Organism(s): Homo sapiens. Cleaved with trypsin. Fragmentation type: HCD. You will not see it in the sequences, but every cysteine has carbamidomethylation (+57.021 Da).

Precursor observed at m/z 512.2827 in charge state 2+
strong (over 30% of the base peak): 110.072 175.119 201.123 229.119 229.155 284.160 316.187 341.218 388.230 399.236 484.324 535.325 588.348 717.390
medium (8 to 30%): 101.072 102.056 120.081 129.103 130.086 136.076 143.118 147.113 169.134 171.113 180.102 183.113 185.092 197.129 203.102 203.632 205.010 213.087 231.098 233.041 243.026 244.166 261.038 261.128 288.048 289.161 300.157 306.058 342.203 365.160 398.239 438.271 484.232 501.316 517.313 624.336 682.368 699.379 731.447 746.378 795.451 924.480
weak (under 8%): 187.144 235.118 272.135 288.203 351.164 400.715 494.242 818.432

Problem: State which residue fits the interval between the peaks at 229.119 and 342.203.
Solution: That is a gap of 113.084, so it matches leucine or isoleucine (L/I) (residue mass 113.084).

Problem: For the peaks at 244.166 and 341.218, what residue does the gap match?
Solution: Observed 97.052, residue mass 97.053, matched to proline (P).

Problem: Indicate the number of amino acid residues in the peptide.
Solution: 9 amino acid residues.

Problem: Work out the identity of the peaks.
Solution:
- Imm-E, 102.056
- y1-H2O, 129.103
- y1-NH3, 130.086
- y1, 147.113
- a2, 201.123
- b2, 229.119
- y2, 244.166
- y3, 341.218
- b3, 342.203
- y4, 438.271
- y5, 535.325
- y7-CH4SO, 731.447
- y7, 795.451
- y8, 924.480

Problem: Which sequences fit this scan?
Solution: VEIM(ox)PPPPK
Conf.: 99%
Alternatives: none in contention

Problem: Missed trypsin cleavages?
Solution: No missed cleavages.

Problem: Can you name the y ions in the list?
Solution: y1, y2, y3, y4, y5, y7 and y8.